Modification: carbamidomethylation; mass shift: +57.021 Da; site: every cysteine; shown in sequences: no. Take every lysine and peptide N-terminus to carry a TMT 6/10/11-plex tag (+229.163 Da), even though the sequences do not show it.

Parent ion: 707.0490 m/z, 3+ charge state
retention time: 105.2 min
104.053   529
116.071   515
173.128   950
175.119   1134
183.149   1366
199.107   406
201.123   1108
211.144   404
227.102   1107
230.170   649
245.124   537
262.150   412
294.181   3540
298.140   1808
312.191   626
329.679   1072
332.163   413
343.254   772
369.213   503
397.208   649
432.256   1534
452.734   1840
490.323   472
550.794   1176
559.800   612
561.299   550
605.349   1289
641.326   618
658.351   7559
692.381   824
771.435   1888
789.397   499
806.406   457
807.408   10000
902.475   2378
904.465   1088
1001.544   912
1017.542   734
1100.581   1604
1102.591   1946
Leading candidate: LFDSDPITVMIPEAVSR - 99%
Modified residues: only the fixed ones | Elemental formula: C92[13C]4H156N21[15N]O29S | Cleavages seen: 15 of 16 | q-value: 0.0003 | From protein: Clusterin (CLU, P25473) | Stretches of unproven order: A14-V15
Annotation: 104.053 immonium M | 173.128 TV-CO internal | 175.119 y(1) | 183.149 PI-CO internal | 199.107 PE-CO internal | 201.123 TV internal | 211.144 PI internal | 227.102 PE internal | 230.170 tag ion | 245.124 y(2)-NH3 | 262.150 y(2) | 294.181 PIT-H2O internal | 298.140 PEA internal | 312.191 PIT internal | 329.679 y(6) 2+ | 332.163 TVM internal | 343.254 b(1) | 397.208 PEAV internal | 432.256 y(4) | 490.323 b(2) | 561.299 y(5) | 605.349 b(3) | 641.326 y(6)-NH3 | 658.351 y(6) | 692.381 b(4) | 771.435 y(7) | 789.397 b(5)-H2O | 806.406 y(15)-H2O 2+ | 807.408 b(5) | 902.475 y(8) | 904.465 b(6) | 1001.544 y(9) | 1017.542 b(7) | 1100.581 b(8)-H2O | 1102.591 y(10)

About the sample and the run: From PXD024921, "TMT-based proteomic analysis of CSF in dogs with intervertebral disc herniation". The biological material was derived from Canis lupus familiaris. Experimental condition: material: cerebrospinal fluid; multiplexed groups: intervertebral disc herniation and healthy control, with pooled internal standard. Cleaved with trypsin. Instrument for these spectra: Q Exactive Plus.